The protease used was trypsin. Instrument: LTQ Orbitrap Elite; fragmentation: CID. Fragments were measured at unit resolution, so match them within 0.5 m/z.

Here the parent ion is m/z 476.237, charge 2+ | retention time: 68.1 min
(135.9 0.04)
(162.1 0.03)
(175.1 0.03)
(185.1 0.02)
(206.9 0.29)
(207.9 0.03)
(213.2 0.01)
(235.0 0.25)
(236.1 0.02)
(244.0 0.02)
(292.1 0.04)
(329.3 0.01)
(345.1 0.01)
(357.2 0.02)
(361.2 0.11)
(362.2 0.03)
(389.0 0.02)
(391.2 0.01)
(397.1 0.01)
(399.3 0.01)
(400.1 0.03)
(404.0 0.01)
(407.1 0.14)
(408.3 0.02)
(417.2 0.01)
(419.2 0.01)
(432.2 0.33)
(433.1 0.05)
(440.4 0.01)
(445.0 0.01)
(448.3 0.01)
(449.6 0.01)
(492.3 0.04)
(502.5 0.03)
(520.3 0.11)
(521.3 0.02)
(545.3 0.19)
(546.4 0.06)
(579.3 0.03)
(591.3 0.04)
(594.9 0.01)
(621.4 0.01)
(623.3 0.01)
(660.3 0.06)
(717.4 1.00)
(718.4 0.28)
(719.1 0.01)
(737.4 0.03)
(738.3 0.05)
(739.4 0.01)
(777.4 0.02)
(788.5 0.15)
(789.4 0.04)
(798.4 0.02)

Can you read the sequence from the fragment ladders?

Neutral mass 950.459 Da (precursor m/z 476.237, 2+).

From the C-terminus, the y series, with water plus one proton (19.018) as its origin:
y1 175.1: +156.1 = R
y2 361.2: +186.1 = W
y3 432.2: +71.0 = A
y4 545.3: +113.1 = L/I
y5 660.3: +115.0 = D
y6 717.4: +57.1 = G
y7 788.5: +71.1 = A
Delta (MH+ - last y): 163.0 = Y

The b series goes from the N-terminus, and its starting value is a proton (1.007):
b? 235.0: +234.0 = residues left unassigned
b? 292.1: +57.1 = G
b? 407.1: +115.0 = D
b? 520.3: +113.2 = L/I
b? 591.3: +71.0 = A
MH+ minus water minus the last b ion: 342.2 = a gap that may be R + W (this step gives no order)

The spectrum matches YAGDIAWR, whose calculated mass is 950.461 Da. Telling L from I takes more than these masses.

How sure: 99%
Peaks accounted for:
- 175.1: y1
- 361.2: y2
- 432.2: y3
- 545.3: y4
- 660.3: y5
- 717.4: y6
- 788.5: y7
- 235.0: b2
- 292.1: b3
- 407.1: b4
- 520.3: b5
- 591.3: b6
- 492.3: a5
- 362.2: y2 M+1
- 408.3: b4 M+1
- 433.1: y3 M+1
- 521.3: b5 M+1
- 546.4: y4 M+1
- 718.4: y6 M+1
- 789.4: y7 M+1